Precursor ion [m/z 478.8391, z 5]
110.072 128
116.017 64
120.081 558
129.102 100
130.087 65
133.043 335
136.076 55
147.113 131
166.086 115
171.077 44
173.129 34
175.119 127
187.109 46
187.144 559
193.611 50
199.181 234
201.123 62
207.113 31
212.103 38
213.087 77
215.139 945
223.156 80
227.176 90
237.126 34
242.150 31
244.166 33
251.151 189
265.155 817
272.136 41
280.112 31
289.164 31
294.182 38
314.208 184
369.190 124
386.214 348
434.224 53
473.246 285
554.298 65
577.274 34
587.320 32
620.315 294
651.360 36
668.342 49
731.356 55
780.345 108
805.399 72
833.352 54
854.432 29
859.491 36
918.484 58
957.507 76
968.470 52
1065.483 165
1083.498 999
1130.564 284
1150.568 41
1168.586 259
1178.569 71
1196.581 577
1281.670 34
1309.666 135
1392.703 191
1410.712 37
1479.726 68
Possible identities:
#1 HLHTLDHNDIITSLC(+57.02)FSPNR, 99%
PTMs: carbamidomethylation on C15 | Elemental formula: C103H160N32O32S | Monoisotopic mass: 2389.1597 Da | Precursor mass error: -0.2 ppm | Backbone bonds with an ion: 13 of 19 | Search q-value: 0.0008 | Source protein: Small ribosomal subunit protein RACK1 (LOC118272196, A0A2H1WAA4) | Location: 226-245 | Order taken from the database: H1-L2, H3-H7, S13-L14
Identified fragments: 110.072 [imm H], 120.081 [imm F], 133.043 [imm C(cam)], 173.129 [internal SL-CO], 175.119 [y1], 187.144 [internal TL-CO], 193.611 [y3^2+], 199.181 [internal II-CO], 201.123 [internal SL], 212.103 [internal PN], 215.139 [internal TL], 223.156 [a2], 227.176 [internal II], 237.126 [y4^2+], 251.151 [b2], 272.136 [y2-NH3], 289.164 [y2], 369.190 [y3-NH3], 386.214 [y3], 473.246 [y4], 620.315 [y5], 780.345 [y6], 854.432 [b7], 968.470 [b8], 1065.483 [b9-H2O], 1083.498 [b9], 1168.586 [a10], 1178.569 [b10-H2O], 1196.581 [b10], 1281.670 [a11], 1309.666 [b11], 1392.703 [b12-H2O], 1410.712 [b12], 1479.726 [b13-H2O]

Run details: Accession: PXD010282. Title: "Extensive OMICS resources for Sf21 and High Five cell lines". The study's record names Spodoptera frugiperda and Trichoplusia ni. Experimental condition: strain: Sf21; material: cells; extract: tryptic peptides, high pH reversed-phase prefractionated; method: MaxQuant Andromeda peak list, HCD FTMS. Digestion enzyme: trypsin. Where isotope peaks gave a fragment's charge, it was converted to its singly charged m/z.